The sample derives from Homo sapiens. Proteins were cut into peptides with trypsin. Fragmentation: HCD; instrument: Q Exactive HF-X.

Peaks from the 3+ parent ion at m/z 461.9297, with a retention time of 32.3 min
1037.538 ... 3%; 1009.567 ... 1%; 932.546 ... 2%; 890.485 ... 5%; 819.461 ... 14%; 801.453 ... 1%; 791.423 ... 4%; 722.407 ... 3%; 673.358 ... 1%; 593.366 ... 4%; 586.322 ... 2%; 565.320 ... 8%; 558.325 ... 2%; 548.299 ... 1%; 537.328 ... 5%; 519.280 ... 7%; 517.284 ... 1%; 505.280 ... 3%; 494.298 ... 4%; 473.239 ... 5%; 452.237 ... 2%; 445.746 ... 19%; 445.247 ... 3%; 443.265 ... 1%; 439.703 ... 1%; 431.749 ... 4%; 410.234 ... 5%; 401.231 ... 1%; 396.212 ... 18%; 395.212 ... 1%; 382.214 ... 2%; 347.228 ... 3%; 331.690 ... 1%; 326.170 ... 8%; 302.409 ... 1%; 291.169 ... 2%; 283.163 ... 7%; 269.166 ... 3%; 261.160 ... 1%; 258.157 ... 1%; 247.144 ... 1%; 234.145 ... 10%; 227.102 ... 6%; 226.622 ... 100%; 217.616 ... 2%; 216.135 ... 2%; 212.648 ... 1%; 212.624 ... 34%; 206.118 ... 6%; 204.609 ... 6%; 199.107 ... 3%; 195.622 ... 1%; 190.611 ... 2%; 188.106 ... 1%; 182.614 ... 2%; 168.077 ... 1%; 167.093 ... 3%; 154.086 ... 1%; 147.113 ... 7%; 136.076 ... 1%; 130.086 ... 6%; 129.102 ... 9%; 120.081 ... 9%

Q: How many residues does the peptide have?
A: Residue count: 11.

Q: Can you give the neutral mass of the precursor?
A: Neutral mass = 3 × (m/z − 1.00728) = 1382.767 Da.

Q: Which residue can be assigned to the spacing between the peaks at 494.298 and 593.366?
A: Taking the difference yields 99.068, in agreement with valine (V), residue mass 99.068.

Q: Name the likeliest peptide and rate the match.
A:
  RTH[+57.0215]LPEVFLSK	90%

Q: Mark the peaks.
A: {"120.081": "F immonium", "129.102": "y1-H2O", "130.086": "y1-NH3", "147.113": "y1", "199.107": "internal PE-CO", "216.135": "y2-H2O", "217.616": "b3-H2O^2", "226.622": "b3^2", "227.102": "internal PE", "234.145": "y2", "247.144": "internal VF", "258.157": "b2", "261.160": "internal FL", "283.163": "b4^2", "326.170": "internal PEV", "331.690": "b5^2", "347.228": "y3", "396.212": "b6^2", "401.231": "y7-H2O^2", "410.234": "y7^2", "445.746": "b7^2", "452.237": "b3", "473.239": "internal PEVF", "494.298": "y4", "519.280": "b8^2", "537.328": "a4", "548.299": "b4-NH3", "565.320": "b4", "586.322": "internal PEVFL", "593.366": "y5", "673.358": "internal PEVFLS", "722.407": "y6", "791.423": "b6", "801.453": "y7-H2O", "819.461": "y7", "890.485": "b7", "932.546": "y8"}

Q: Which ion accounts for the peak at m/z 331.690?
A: m/z 331.690 is identified as b5^2, representing the first 5 residues (RTHLP), charge 2+.

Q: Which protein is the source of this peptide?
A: Vitamin D-binding protein (GC, P02774), residues 353 to 363.

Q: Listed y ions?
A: y1, y2, y3, y4, y5, y6, y7 and y8.